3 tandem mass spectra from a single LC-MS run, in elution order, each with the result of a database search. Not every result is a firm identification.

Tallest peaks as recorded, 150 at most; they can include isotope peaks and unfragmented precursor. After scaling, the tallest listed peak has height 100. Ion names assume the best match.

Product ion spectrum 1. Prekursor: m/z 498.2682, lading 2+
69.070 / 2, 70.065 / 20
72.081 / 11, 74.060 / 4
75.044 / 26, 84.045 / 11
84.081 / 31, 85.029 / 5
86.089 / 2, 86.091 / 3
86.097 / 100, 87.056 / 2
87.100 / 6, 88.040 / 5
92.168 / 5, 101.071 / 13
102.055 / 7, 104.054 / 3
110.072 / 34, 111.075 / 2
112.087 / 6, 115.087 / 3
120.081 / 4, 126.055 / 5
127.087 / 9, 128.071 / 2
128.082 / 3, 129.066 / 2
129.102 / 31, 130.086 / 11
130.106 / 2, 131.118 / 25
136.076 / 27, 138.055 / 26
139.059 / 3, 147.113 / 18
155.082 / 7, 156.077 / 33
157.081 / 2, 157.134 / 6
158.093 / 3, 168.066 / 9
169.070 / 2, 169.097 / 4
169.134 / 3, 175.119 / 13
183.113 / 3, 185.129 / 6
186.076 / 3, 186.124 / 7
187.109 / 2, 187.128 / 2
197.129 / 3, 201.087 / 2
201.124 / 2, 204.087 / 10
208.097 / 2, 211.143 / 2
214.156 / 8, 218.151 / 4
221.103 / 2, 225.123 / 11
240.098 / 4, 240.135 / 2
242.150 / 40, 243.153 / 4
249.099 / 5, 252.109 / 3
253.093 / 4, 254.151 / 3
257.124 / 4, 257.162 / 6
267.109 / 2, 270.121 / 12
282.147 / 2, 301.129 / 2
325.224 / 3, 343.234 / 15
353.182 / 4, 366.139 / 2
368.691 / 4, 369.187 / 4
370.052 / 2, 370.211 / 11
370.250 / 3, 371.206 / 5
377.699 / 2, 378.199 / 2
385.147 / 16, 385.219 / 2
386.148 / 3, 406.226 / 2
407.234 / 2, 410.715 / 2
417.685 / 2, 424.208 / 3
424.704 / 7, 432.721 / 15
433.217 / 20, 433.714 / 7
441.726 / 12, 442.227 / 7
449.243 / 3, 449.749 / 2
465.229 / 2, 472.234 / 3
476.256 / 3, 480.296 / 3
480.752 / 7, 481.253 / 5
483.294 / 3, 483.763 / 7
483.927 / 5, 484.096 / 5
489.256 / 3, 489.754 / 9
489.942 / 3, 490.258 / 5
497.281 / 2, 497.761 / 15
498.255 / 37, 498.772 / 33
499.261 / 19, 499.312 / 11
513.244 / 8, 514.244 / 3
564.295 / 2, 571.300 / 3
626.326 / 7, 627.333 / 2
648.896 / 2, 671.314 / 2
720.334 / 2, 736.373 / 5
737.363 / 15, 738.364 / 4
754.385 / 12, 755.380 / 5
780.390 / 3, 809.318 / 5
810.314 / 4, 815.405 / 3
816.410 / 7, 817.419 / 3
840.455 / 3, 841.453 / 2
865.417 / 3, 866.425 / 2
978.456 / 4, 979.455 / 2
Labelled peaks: y1 +H (156.077), y2 +N (270.121), y3 +N(+0.98) (385.147), y4 +K (513.244), y4++ (257.124), y5 +L (626.326), y6 +Q (754.385), y6++ (377.699), y7++ +Q (441.726), b2 +IQ (242.150), b3 +Q (370.211), b4 +L (483.294), b7 +KN(+0.98)N (840.455), y2-H2O (252.109), y2-NH3 (253.093), y6-NH3 (737.363), y6-NH3++ (369.187), y7-NH3 (865.417), y7-NH3++ (433.217), b2-NH3 (225.123), b3-NH3 (353.182), a2 (214.156), prec-NH3++ (489.754), imm(Q-NH3) (84.045), imm(K-NH3) (84.081), imm(L/I) (86.097), imm(N) (87.056), imm(Q) (101.071), imm(H) (110.072), imm(L/I) isotope (87.100), imm(H) isotope (111.075), y1 isotope (157.081), b2 isotope (243.153), y3 isotope (386.148), y7++ isotope (442.227), prec-NH3++ isotope (490.258), y4 isotope (514.244), y5 isotope (627.333), y6-NH3 isotope (738.364), b7 isotope (841.453), y7-NH3 isotope (866.425)
What it could be:
* IQQLKN(+0.98)NH (prob. 99%)
Modified residues: deamidation on N6 | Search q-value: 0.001

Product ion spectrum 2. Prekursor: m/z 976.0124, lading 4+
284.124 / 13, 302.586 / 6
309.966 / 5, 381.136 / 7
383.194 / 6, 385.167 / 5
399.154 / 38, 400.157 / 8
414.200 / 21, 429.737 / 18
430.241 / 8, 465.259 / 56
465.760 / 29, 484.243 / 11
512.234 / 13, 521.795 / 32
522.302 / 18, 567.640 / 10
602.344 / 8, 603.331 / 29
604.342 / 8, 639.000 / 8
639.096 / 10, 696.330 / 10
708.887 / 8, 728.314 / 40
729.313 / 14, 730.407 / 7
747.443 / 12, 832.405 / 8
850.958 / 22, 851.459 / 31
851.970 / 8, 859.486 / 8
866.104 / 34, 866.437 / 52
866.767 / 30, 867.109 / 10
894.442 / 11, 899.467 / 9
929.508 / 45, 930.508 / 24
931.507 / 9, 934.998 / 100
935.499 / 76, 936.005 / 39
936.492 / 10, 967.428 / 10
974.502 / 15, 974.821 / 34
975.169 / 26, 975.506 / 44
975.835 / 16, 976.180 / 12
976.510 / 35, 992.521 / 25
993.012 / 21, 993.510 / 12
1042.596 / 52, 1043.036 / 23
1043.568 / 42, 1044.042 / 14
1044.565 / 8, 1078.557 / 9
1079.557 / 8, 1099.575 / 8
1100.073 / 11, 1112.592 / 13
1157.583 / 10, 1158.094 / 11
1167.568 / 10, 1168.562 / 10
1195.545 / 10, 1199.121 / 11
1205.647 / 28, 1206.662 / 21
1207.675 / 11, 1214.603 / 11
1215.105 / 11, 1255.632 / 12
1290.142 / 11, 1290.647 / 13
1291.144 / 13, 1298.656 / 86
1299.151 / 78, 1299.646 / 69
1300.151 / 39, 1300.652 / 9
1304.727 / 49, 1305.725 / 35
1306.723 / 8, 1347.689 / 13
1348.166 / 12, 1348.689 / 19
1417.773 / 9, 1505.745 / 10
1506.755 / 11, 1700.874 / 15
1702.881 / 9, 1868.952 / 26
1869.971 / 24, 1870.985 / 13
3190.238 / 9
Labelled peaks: no assignments
What it could be: no peptide assigned

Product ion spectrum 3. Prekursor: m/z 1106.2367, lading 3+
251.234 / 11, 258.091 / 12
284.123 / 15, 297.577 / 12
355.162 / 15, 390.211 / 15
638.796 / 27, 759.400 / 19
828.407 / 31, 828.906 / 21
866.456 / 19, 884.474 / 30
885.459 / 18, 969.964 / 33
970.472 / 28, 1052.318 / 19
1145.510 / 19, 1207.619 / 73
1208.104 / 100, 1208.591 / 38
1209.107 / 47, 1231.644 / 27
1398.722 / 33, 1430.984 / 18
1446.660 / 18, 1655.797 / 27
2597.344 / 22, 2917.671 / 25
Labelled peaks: y3 +TNR (390.211), y12 (1398.722), y14 +PC(+57.02) (1655.797), y14++ (828.407), y17++ +PGE (969.964), y22++ (1207.619), int. PGE (284.123), int. APGE (355.162), y14++ isotope (828.906), y17++ isotope (970.472)
What it could be:
* GGAGGLGIM(+15.99)GLPPLPAPGEPC(+57.02)PLAQEEVIETNR via the M+3 peak (prob. 35%)
* GGAGGLGIMGLPP(+15.99)LPAPGEPC(+57.02)PLAQEEVIETNR via the M+3 peak (prob. 5%)
* GGAGGLGIMGLP(+15.99)PLPAPGEPC(+57.02)PLAQEEVIETNR via the M+3 peak (prob. 5%)
* GGAGGLGIMGLPPLP(+15.99)APGEPC(+57.02)PLAQEEVIETNR via the M+3 peak (prob. 5%)

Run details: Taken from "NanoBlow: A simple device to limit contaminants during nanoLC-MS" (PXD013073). Origin (species): Mus musculus. Experimental condition: material: brain tryptic digest; dose: 100 ng peptide injected. Peptides were produced with trypsin as the protease. Run on Q Exactive, fragmented with HCD.